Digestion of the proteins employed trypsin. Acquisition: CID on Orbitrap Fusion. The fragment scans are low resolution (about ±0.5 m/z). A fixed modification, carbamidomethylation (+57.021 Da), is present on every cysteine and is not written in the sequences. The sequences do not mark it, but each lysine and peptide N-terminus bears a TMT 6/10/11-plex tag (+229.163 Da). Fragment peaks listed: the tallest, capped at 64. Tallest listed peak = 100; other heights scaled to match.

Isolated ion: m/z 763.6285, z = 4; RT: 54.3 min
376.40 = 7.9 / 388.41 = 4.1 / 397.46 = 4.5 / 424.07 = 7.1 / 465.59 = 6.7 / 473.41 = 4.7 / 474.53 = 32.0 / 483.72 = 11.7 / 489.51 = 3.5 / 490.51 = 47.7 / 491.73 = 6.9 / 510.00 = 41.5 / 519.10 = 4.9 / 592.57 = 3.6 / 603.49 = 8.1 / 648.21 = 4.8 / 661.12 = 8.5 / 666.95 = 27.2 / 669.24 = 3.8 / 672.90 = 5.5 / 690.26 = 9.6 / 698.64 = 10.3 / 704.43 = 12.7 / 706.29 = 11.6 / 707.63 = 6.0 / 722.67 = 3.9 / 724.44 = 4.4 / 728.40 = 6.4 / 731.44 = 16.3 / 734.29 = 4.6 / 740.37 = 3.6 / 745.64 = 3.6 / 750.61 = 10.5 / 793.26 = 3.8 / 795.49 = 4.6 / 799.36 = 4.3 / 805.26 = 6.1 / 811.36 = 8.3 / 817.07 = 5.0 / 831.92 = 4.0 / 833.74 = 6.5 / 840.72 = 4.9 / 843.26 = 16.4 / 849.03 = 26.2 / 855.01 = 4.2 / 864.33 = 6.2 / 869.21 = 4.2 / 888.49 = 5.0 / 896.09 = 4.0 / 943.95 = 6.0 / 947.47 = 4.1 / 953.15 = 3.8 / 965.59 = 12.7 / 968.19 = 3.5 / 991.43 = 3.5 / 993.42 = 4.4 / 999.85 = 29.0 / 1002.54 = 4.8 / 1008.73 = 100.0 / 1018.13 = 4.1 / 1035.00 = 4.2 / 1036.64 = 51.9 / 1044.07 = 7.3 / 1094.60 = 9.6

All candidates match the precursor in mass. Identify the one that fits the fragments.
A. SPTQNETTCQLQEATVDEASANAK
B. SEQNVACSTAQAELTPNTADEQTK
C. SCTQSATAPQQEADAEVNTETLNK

Answer: C

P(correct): 0.99
Fragment assignments: 376.40 -> y1; 473.41 -> y2-NH3; 490.51 -> y2; 603.49 -> y3; 704.43 -> y4; 795.49 -> b13^2+; 833.74 -> y5; 888.49 -> b15^2+; 896.09 -> y14^2+; 965.59 -> b7; 999.85 -> y16-H2O^2+; 1002.54 -> b17^2+; 1008.73 -> y16^2+; 1036.64 -> b8; 1094.60 -> y18^2+